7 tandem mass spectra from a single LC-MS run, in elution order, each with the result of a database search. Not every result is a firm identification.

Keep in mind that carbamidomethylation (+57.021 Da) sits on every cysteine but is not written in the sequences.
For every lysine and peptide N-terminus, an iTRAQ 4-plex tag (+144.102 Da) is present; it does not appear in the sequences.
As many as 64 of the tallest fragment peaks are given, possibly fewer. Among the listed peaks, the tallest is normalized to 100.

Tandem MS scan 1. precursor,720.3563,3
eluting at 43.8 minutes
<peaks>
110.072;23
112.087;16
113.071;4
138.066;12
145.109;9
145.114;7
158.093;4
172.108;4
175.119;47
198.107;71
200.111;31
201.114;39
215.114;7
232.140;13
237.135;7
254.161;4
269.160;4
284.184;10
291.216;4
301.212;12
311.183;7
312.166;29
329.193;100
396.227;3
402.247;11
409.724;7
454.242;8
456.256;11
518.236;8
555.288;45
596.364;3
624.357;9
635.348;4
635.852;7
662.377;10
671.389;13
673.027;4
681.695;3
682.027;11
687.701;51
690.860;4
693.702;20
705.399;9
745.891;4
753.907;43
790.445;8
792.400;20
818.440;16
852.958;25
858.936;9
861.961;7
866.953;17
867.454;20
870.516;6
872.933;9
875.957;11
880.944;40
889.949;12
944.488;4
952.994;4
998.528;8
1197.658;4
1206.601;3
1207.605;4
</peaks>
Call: RPPEGHPTPRPAS(+79.97)PEPGR (confident, 99%)
Mass error: -3.9 ppm; Backbone bonds with an ion: 8 of 17; Precursor neutral mass: 2158.047 Da; Order taken from the database: P2-E4, G5-H6, P7-R10, P11-S13, P14-E15
Interpreted peaks:
* 329.193 = y3
* 687.701 = p-H3PO4^3+
* 175.119 = y1
* 555.288 = y5
* 753.907 = b13-H3PO4^2+
* 880.944 = y17-H3PO4^2+
* 312.166 = y3-NH3
* 110.072 = immonium H
* 867.454 = b15-H3PO4^2+ iso1
* 792.400 = y8-H3PO4
* 866.953 = b15-H3PO4^2+
* 112.087 = immonium R-NH3
* 818.440 = b6
* 232.140 = y2
* 301.212 = b1
* 145.109 = tag ion
* 624.357 = b4
* 998.528 = b8-H2O
* 518.236 = int. PPEGH
* 790.445 = a6
* 409.724 = b6^2+
* 215.114 = y2-NH3
* 311.183 = y3-H2O
* 158.093 = y1-NH3
* 635.348 = b10^2+
* 254.161 = int. PR
* 690.860 = y13-H3PO4^2+
* 596.364 = a4

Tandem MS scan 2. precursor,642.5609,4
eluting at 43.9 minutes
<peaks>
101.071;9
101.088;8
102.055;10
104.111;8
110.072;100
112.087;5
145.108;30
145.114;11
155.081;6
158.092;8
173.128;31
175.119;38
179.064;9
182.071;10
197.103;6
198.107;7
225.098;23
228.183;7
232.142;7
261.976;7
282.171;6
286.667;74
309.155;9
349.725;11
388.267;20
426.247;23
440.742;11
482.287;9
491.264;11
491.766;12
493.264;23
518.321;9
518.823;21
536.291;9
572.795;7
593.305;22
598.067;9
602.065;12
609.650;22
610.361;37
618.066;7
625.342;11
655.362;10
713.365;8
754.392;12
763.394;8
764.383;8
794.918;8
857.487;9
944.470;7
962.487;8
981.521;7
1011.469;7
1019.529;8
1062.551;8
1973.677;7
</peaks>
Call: HSLSGSSPGM(+15.99)KDTPQT(+79.97)PSRGR (fairly confident, 85%)
Mass error: -2.3 ppm; Backbone bonds with an ion: 6 of 20; Precursor neutral mass: 2566.214 Da; Order taken from the database: S2-L3, S4-S6, S7-T16, P17-R19
Interpreted peaks:
* 110.072 = immonium H
* 286.667 = y5^2+
* 175.119 = y1
* 491.766 = y9-H3PO4^2+ iso1
* 491.264 = y9-H3PO4^2+
* 440.742 = y8-H3PO4^2+
* 655.362 = y6-H3PO4
* 482.287 = b3
* 101.071 = immonium Q
* 158.092 = y1-NH3
* 713.365 = b6
* 981.521 = y9-H3PO4
* 618.066 = p-H3PO4^4+
* 232.142 = y2
* 282.171 = b1
* 112.087 = immonium R-NH3

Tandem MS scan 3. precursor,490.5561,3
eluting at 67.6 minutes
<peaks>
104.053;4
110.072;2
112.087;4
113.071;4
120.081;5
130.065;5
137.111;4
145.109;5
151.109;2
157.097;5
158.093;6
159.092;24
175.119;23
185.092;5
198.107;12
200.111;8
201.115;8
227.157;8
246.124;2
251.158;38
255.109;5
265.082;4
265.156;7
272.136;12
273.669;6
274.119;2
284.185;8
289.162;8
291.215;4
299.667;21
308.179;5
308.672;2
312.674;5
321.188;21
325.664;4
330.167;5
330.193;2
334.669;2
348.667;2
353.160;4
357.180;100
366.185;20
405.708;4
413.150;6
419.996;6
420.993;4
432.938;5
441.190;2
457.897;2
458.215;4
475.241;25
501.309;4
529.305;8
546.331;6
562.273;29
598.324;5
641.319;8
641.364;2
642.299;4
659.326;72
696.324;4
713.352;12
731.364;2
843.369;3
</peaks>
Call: RPMS(+79.97)DPSWNR (confident, 99%)
Mass error: +4.1 ppm; Backbone bonds with an ion: 7 of 9; Precursor neutral mass: 1468.646 Da; Order taken from the database: P2-M3, S4-D5
Interpreted peaks:
* 357.180 = b5-H3PO4^2+
* 659.326 = y5
* 562.273 = y4
* 475.241 = y3
* 159.092 = immonium W
* 175.119 = y1
* 299.667 = b4-H3PO4^2+
* 272.136 = y2-NH3
* 713.352 = b5-H3PO4
* 289.162 = y2
* 529.305 = b3
* 641.319 = y5-H2O
* 265.156 = b3^2+
* 158.093 = y1-NH3
* 598.324 = b4-H3PO4
* 330.167 = y5^2+
* 145.109 = tag ion
* 185.092 = int. PS
* 157.097 = int. PS-CO
* 112.087 = immonium R-NH3
* 501.309 = a3
* 405.708 = b6-H3PO4^2+
* 642.299 = y5-NH3
* 458.215 = y3-NH3
* 104.053 = immonium M
* 843.369 = y7-H3PO4
* 151.109 = b1^2+
* 274.119 = int. SW
* 246.124 = int. SW-CO
* 457.897 = p-H3PO4^3+

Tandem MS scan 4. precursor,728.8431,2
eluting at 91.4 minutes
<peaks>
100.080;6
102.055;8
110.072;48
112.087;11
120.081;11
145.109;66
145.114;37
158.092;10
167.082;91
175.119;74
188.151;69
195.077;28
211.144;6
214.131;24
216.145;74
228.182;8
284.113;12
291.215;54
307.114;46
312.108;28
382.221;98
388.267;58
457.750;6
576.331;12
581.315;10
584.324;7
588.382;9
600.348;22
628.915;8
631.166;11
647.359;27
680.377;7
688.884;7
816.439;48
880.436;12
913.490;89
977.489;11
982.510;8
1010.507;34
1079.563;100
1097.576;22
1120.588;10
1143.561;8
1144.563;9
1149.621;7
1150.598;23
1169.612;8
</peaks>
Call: APS(+79.97)PPM(+15.99)SQVFR (confident, 99%)
Mass error: +0.9 ppm; Backbone bonds with an ion: 4 of 10; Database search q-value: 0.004; Precursor neutral mass: 1455.672 Da; Order taken from the database: P2-S3, P5-F10
Interpreted peaks:
* 382.221 = b3-H3PO4
* 913.490 = y8-CH4SO
* 216.145 = b1
* 175.119 = y1
* 188.151 = a1
* 145.109 = tag ion
* 816.439 = y7-CH4SO
* 576.331 = b5-H3PO4
* 880.436 = y7
* 120.081 = immonium F
* 112.087 = immonium R-NH3
* 977.489 = y8
* 158.092 = y1-NH3
* 1144.563 = y10-H3PO4 iso1
* 1143.561 = y10-H3PO4

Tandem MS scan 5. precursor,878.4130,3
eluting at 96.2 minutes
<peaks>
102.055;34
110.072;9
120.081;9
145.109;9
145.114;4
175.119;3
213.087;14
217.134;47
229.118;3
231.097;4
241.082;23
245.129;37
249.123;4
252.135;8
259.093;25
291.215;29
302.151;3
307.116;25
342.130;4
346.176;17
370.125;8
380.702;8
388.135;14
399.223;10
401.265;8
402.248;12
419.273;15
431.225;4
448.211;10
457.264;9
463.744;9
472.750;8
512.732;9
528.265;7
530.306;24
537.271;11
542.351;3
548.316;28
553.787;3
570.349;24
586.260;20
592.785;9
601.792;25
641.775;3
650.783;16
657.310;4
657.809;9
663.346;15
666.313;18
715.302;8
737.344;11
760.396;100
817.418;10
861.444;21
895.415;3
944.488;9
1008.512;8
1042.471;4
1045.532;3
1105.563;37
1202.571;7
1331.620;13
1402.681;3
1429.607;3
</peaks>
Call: RSS(+79.97)ISGTEEEEVPFTPDEQK (tentative, 50%); else RS(+79.97)SISGTEEEEVPFTPDEQK (tentative, 40%); else RSSIS(+79.97)GTEEEEVPFTPDEQK (doubtful, 10%)
The peaks do not settle the modification site.
Precursor neutral mass: 2632.217 Da
Interpreted peaks (first sequence):
* 760.396 = y5
* 217.134 = int. PF-CO
* 1105.563 = y8
* 245.129 = int. PF
* 102.055 = immonium E
* 291.215 = y1
* 548.316 = y3
* 259.093 = int. EE
* 601.792 = b10-H3PO4^2+
* 530.306 = y3-H2O
* 570.349 = b4-H3PO4
* 241.082 = int. EE-H2O
* 861.444 = y6
* 586.260 = b9^2+
* 666.313 = b11-H3PO4^2+
* 346.176 = int. PFT
* 650.783 = b10^2+
* 419.273 = y2
* 663.346 = y4
* 388.135 = int. EEE
* 213.087 = int. PD
* 1331.620 = b11-H3PO4
* 402.248 = y2-NH3
* 737.344 = b5-H2O
* 537.271 = b9-H3PO4^2+
* 448.211 = b7-H2O^2+
* 944.488 = b8-H3PO4
* 457.264 = b3-H3PO4
* 120.081 = immonium F
* 145.109 = tag ion
* 512.732 = b8-H2O^2+
* 715.302 = b11^2+
* 472.750 = b8-H3PO4^2+
* 1008.512 = y7
* 401.265 = y2-H2O
* 380.702 = y5^2+
* 370.125 = int. EEE-H2O
* 1202.571 = b10-H3PO4
* 342.130 = int. PDE
* 431.225 = y6^2+
* 249.123 = int. FT
* 1042.471 = b8
* 231.097 = int. TE
* 641.775 = b10-H2O^2+
* 1429.607 = b11
* 895.415 = b7-H2O
* 229.118 = int. EV

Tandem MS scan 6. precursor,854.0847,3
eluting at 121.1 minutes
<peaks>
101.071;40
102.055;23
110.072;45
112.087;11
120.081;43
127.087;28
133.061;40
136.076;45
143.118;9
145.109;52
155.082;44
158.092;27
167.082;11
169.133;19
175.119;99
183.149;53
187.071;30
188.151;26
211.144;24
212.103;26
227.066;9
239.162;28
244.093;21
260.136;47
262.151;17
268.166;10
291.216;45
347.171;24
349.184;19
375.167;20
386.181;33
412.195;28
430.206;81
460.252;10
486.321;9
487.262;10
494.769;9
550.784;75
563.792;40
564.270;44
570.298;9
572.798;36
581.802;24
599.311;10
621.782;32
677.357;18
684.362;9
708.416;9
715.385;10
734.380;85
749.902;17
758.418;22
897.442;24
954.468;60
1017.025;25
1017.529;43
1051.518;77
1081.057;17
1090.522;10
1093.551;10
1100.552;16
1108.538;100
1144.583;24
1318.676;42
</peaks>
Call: DTS(+79.97)PVRSFQPLGPGYGISQSSR (fairly confident, 95%); else DT(+79.97)SPVRSFQPLGPGYGISQSSR (doubtful, 5%)
The peaks do not settle the modification site.
Mass error: +3.2 ppm; Backbone bonds with an ion: 13 of 21; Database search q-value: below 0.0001; Precursor neutral mass: 2559.232 Da; Order taken from the database: T2-S3, P4-Q9, P10-L11, S18-Q19
Interpreted peaks (first sequence):
* 1108.538 = y11
* 175.119 = y1
* 734.380 = y7
* 430.206 = b3-H3PO4
* 1051.518 = y10
* 954.468 = y9
* 183.149 = int. PL-CO
* 145.109 = tag ion
* 260.136 = b1
* 136.076 = immonium Y
* 564.270 = y5
* 155.082 = int. GP
* 1017.529 = y19^2+ iso1
* 120.081 = immonium F
* 1318.676 = y13
* 101.071 = immonium Q
* 572.798 = b9-H3PO4^2+
* 621.782 = b9^2+
* 127.087 = int. GP-CO
* 158.092 = y1-NH3
* 212.103 = int. GPG
* 1017.025 = y19^2+
* 897.442 = y8
* 1144.583 = b9-H3PO4
* 211.144 = int. PL
* 375.167 = int. GPGY
* 349.184 = y3
* 677.357 = y6
* 262.151 = y2
* 112.087 = immonium R-NH3
* 1090.522 = y11-H2O
* 715.385 = int. PVRSFQ
* 268.166 = int. PLG

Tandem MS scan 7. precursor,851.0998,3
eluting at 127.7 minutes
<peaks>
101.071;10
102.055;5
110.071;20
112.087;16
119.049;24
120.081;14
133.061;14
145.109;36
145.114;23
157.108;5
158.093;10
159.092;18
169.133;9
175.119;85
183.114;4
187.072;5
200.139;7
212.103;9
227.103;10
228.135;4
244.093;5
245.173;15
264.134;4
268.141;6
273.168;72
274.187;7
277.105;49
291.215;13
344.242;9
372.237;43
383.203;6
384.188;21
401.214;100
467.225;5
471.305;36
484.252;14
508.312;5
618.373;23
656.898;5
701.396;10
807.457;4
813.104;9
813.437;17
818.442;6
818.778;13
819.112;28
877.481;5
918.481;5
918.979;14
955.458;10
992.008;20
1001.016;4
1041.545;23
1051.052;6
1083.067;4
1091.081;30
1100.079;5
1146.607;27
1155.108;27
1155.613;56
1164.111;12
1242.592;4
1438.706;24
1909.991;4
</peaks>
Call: QVVFLQRPVTWNSAAQT(+79.97)PER (confident, 98%)
Mass error: -3.5 ppm; Backbone bonds with an ion: 8 of 19; Precursor neutral mass: 2550.278 Da; Order taken from the database: L5-R7, P8-T10, W11-T17, P18-E19
Interpreted peaks:
* 401.214 = y3
* 175.119 = y1
* 273.168 = b1
* 372.237 = b2
* 145.109 = tag ion
* 471.305 = b3
* 1091.081 = y19-H3PO4^2+
* 819.112 = p-H3PO4^3+ iso2
* 1438.706 = y13-H3PO4
* 618.373 = b4
* 1041.545 = y18-H3PO4^2+
* 384.188 = y3-NH3
* 992.008 = y17-H3PO4^2+
* 159.092 = immonium W
* 112.087 = immonium R-NH3
* 245.173 = a1
* 484.252 = y4-H3PO4
* 120.081 = immonium F
* 818.778 = p-H3PO4^3+ iso1
* 227.103 = int. PE
* 158.093 = y1-NH3
* 955.458 = y9-H3PO4
* 101.071 = immonium Q
* 344.242 = a2
* 818.442 = p-H3PO4^3+
* 383.203 = y3-H2O
* 656.898 = b10^2+
* 508.312 = b7^2+
* 157.108 = y1-H2O
* 877.481 = b14-NH3^2+
* 102.055 = immonium E
* 918.481 = y16-H3PO4^2+
* 1242.592 = y11-H3PO4

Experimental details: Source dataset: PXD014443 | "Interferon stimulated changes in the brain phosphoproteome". The sample derives from Mus musculus. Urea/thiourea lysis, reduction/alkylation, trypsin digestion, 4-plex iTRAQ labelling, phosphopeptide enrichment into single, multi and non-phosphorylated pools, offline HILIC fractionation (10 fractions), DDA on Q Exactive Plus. Sample conditions: material: primary astrocytes; extract: singly phosphorylated peptides; fraction: 2. Enzyme: trypsin.